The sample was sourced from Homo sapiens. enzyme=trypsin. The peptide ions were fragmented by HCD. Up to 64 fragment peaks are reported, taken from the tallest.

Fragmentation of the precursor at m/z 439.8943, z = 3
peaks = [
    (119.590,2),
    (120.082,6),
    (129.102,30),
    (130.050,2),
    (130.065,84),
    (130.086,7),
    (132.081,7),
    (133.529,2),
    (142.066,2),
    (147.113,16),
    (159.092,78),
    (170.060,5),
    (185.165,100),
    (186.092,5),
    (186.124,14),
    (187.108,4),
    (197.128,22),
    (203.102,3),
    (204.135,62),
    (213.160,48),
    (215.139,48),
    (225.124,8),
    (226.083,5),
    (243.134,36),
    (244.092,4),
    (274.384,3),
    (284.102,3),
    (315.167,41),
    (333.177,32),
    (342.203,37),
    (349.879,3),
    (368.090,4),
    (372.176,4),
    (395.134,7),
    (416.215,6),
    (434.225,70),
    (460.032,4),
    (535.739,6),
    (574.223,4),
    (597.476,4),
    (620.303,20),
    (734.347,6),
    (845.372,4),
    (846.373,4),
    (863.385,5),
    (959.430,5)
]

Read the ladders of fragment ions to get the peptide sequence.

Precursor m/z 439.8943 at 3+ works out to 1316.661 Da neutral mass.

y series, C-terminal residue first, counted from water plus a proton (19.018):
y1 147.113: +128.095 = K
y2 204.135: +57.022 = G
y3 333.177: +129.042 = E
y4 434.225: +101.048 = T
y5 620.303: +186.078 = W
y6 734.347: +114.044 = N
y7 863.385: +129.038 = E
From the last y ion to the whole peptide (MH+): 454.28 = a gap, not read here

Reading from the N-terminal end, the b series starts at a proton (1.007):
b2 213.160: +212.153 = a gap consistent with L/I + V
b3 342.203: +129.043 = E

Between the cleavages of b 342.203 and y 863.385, by the precursor mass: 113.09 = L/I

Combined: [212.153 Da]ELENWTEGK. These steps give only the mass of each gap. Leu and Ile weigh the same, so both are written L.

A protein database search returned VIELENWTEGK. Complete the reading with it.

- VI: calculated 212.152, observed 212.153
Calculated mass 1316.661 Da; observed 1316.661 Da.

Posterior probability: 99%
Identified fragments:
ion	m/z
y1-H2O	129.102
y1-NH3	130.086
y1	147.113
imm(W)	159.092
a2	185.165
y2-H2O	186.124
y2-NH3	187.108
y2	204.135
b2	213.160
int IE-CO	215.139
int IE-H2O	225.124
int EN-H2O	226.083
int IE	243.134
int EN	244.092
y3-H2O	315.167
y3	333.177
b3	342.203
int ELE	372.176
y4-H2O	416.215
y4	434.225
y5	620.303
y6	734.347
y7-H2O	845.372
y7-H2O 13C	846.373
y7	863.385